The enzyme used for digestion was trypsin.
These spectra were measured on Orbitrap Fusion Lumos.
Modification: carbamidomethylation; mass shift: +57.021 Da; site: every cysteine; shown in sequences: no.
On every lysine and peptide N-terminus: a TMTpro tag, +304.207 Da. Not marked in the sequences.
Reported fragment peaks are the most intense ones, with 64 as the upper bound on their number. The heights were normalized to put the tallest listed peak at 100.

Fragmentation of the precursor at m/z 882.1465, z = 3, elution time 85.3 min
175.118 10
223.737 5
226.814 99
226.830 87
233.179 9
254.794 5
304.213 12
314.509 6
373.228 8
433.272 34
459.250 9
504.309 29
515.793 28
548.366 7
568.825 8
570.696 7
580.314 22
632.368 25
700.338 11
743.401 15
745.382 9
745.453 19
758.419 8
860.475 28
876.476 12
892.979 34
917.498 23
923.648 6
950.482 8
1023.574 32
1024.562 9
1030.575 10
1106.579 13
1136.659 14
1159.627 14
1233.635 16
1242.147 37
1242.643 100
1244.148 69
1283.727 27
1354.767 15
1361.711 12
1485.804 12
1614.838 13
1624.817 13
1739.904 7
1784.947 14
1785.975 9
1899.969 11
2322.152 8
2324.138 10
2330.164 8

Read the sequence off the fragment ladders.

Charge 3+ and m/z 882.1465 put the neutral mass of the precursor at 2643.418 Da.

y-ion series, C-terminus onward, starting at 19.018 (water plus a proton):
y1 175.118: +156.100 = R
y? 1023.574: +848.456 = an unresolved gap
y? 1136.659: +113.085 = L/I
y? 1283.727: +147.068 = F
y? 1354.767: +71.040 = A
y? 1485.804: +131.037 = M
y? 1614.838: +129.034 = E
y? 1784.947: +170.109 = a gap that could be A + V, or G + L/I
y? 1899.969: +115.022 = tentatively D
Whole peptide (MH+) minus the last y ion: 744.46 = an unresolved gap

We read the b series from the N-terminus, starting from a proton (1.007):
b1 433.272: +432.265 = Q with the terminal +304.21
b2 504.309: +71.037 = A
b3 632.368: +128.059 = Q
b4 745.453: +113.085 = L/I
b5 860.475: +115.022 = tentatively D
b6 917.498: +57.023 = G
b7 1030.575: +113.077 = L/I
b8 1159.627: +129.052 = E
b10 1361.711: +202.084 = a gap that could be A + M, or T + T

These singly charged ions give only part of the sequence: QAQL[115.022]GLEMAFL[848.456]R. L is written for L/I.

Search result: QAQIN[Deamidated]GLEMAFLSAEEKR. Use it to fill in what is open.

115.022 = N[Deamidated] (calculated 115.027)
848.456 = SAEEK[TMTpro] (calculated 848.456)
The peptide's calculated mass is 2643.419 Da.

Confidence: very strong, 99%
Fragment ions: y1 175.118; y2^2+ 304.213; b1 433.272; b2 504.309; y7^2+ 568.825; b3 632.368; y10^2+ 743.401; b4 745.453; b5 860.475; p-NH3^3+ 876.476; y13^2+ 892.979; b6 917.498; y14^2+ 950.482; y6 1023.574; b7 1030.575; y17^2+ 1106.579; y7 1136.659; b8 1159.627; y8 1283.727; y9 1354.767; b10 1361.711; y10 1485.804; y11 1614.838; y13 1784.947; y14 1899.969